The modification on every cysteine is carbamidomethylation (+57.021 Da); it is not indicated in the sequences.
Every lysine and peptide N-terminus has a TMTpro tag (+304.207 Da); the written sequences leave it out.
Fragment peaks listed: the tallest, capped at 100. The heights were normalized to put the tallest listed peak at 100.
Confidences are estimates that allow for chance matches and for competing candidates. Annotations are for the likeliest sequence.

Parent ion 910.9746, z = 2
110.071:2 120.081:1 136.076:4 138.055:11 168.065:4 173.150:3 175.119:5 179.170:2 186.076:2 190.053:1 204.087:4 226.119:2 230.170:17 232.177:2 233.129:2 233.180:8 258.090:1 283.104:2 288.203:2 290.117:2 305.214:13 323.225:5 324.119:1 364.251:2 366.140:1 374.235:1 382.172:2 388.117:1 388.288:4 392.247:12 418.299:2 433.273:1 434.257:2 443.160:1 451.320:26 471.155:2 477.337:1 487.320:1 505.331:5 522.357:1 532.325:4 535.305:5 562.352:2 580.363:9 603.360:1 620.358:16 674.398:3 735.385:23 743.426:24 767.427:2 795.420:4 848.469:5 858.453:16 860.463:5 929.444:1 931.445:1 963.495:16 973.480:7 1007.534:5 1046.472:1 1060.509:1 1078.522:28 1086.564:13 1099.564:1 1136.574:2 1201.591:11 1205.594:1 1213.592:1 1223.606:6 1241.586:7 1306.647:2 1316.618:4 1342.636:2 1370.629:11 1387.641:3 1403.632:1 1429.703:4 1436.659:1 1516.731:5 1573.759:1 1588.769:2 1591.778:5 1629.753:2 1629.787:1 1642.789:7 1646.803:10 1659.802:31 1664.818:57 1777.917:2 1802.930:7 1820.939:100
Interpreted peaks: 451.32 y1, 580.36 y2, 743.43 y3, 858.45 y4, 973.48 y5, 1086.56 y6, 1201.59 y7, 1316.62 y8, 1429.70 y9, 392.25 b1, 505.33 b2, 620.36 b3, 735.39 b4, 848.47 b5, 963.50 b6, 1078.52 b7, 1241.59 b8, 1370.63 b9, 562.35 y2-H2O, 487.32 b2-H2O, 1060.51 b7-H2O, 364.25 a1, 477.34 a2, 1213.59 a8, 1342.64 a9, 1820.94 precursor, 136.08 imm. Y, 305.21 cleaved tag
Hits: {"SLDDLDDYEK": "99%"}
Elemental formula: C67[13C]14H127N13[15N]4O29
Calculated monoisotopic mass: 1819.9337 Da
Mass error: +0.5 ppm
Explained intensity: 57%
Bond coverage: 9 of 9
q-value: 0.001
Organism: Python bivittatus
Measured neutral mass: 1819.935 Da
Cleavage: one end was not made by the enzyme
Stretches of unproven order: none

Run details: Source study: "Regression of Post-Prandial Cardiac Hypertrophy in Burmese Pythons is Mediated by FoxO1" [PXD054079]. Sample from Python bivittatus. The sample: material: heart ventricle tissue; mixed: pooled feeding timepoints (TMT multiplex). Proteins were digested with trypsin. Instrument | Q Exactive HF-X. Multiply charged fragments may be listed at their singly charged m/z, since the data were charge-deconvoluted.